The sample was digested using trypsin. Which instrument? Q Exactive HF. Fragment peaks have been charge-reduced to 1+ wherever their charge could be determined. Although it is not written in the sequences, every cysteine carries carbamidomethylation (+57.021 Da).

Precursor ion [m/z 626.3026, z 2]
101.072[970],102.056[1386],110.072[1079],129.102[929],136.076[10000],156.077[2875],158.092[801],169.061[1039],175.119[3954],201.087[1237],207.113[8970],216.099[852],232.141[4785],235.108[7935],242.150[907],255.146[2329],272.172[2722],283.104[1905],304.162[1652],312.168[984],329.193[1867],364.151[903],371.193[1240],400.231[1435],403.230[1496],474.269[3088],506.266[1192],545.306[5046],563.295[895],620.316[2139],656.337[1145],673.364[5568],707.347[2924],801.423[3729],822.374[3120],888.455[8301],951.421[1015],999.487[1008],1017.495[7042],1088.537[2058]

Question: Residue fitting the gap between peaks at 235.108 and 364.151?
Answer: The gap amounts to 129.043; the matching residue is glutamate (E) at residue mass 129.043.

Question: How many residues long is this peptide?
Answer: The peptide is 11 residues long.

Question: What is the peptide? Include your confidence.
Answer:
1) YAESQQAAVER	99%

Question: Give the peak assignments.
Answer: {"175.119": "y1 +R", "304.162": "y2 +E", "403.230": "y3 +V", "474.269": "y4 +A", "545.306": "y5 +A", "673.364": "y6 +Q", "801.423": "y7 +Q", "888.455": "y8 +S", "1017.495": "y9 +E", "1088.537": "y10 +A", "235.108": "b2 +YA", "364.151": "b3 +E", "158.092": "y1-NH3", "656.337": "y6-NH3", "999.487": "y9-H2O", "207.113": "a2", "201.087": "int. AE", "216.099": "int. SQ", "242.150": "int. AAV", "371.193": "int. AAVE", "101.072": "imm Q", "102.056": "imm E", "136.076": "imm Y"}

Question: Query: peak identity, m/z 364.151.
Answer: The ion b3 gives the peak at m/z 364.151; it corresponds to the first 3 residues (YAE), charge 1+.

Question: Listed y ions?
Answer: y1, y2, y3, y4, y5, y6, y7, y8, y9 and y10.

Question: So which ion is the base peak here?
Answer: m/z: 136.076 | Ion: imm Y | Description: the immonium ion of tyrosine

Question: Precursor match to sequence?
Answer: m/z calculated: 626.3018. Resulting error: +1.2 ppm.